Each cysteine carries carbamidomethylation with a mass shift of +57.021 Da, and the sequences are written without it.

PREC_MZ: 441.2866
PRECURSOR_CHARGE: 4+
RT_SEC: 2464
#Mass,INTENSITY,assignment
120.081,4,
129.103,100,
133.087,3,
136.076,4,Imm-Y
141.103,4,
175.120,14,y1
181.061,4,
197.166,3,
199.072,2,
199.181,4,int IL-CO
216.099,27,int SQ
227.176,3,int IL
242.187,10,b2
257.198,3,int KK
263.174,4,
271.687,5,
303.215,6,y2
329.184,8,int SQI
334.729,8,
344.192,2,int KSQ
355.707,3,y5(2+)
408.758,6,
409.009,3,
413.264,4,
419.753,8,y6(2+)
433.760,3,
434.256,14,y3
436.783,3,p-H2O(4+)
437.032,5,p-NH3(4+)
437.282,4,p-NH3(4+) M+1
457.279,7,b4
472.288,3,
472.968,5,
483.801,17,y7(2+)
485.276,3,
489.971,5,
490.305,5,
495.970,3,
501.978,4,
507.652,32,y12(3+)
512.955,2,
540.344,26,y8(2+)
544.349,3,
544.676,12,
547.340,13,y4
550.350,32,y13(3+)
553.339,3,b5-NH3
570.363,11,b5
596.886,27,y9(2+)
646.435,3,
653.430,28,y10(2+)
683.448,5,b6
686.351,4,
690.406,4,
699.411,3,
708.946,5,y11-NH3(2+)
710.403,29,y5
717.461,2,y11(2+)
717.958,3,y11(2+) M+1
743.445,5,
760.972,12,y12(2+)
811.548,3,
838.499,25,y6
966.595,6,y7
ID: LKSQILLKKYLMKR
ID confidence: 0.99
Modified residues: none
Calculated mass: 1761.1063 Da
Source protein: Myosin light chain kinase 2, skeletal/cardiac muscle (MYLK2, Q9H1R3)

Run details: The biological source of the sample is Homo sapiens. The peptides come from proteins digested with trypsin. Fragmentation used: HCD.